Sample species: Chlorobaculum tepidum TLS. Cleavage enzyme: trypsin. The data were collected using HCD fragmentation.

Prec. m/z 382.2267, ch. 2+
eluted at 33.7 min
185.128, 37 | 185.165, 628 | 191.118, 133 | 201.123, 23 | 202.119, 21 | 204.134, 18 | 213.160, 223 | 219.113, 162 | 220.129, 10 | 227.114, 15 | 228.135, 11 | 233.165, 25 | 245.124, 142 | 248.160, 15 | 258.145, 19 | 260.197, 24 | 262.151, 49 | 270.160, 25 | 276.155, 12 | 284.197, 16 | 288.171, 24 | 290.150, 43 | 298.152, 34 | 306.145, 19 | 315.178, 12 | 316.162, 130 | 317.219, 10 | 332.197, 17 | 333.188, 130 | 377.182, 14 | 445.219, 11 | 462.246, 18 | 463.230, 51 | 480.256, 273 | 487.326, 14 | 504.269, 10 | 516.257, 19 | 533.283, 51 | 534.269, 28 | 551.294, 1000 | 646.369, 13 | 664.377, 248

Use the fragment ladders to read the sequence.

The precursor at m/z 382.2267 with charge 2+ has a neutral mass of 762.439 Da.

The y-ion series, read from the C-terminus, with a start of 19.018 (water plus a proton):
y2 262.151: +243.133 = possibly D + K, or R + S (order not shown)
y3 333.188: +71.037 = A
y4 480.256: +147.068 = F
y5 551.294: +71.038 = A
y6 664.377: +113.083 = L/I
Beyond the last y ion, up to the whole peptide (MH+): 99.07 = V

Series: b; read from: N-terminus; start: a proton (1.007):
b2 213.160: +212.153 = possibly L/I + V (order not shown)
b3 284.197: +71.037 = A

These steps get as far as VLAFA(243.133 Da), leaving the gaps open. Any L could be I.

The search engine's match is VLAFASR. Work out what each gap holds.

SR weighs 243.133, for the gap of 243.133.
The peptide's calculated mass is 762.439 Da.

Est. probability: 99%
Ions assigned: y2+ 262.15, y3+ 333.19, y4+ 480.26, y5+ 551.29, y6+ 664.38, b2+ 213.16, b3+ 284.20, y2-NH3+ 245.12, y3-H2O+ 315.18, y3-NH3+ 316.16, y4-H2O+ 462.25, y4-NH3+ 463.23, y5-H2O+ 533.28, y5-NH3+ 534.27, y6-H2O+ 646.37, a2+ 185.17, int. LA 185.13, int. AF-CO 191.12, int. AF 219.11, int. AFA 290.15, int. FAS 306.15, int. LAF 332.20, int. AFAS 377.18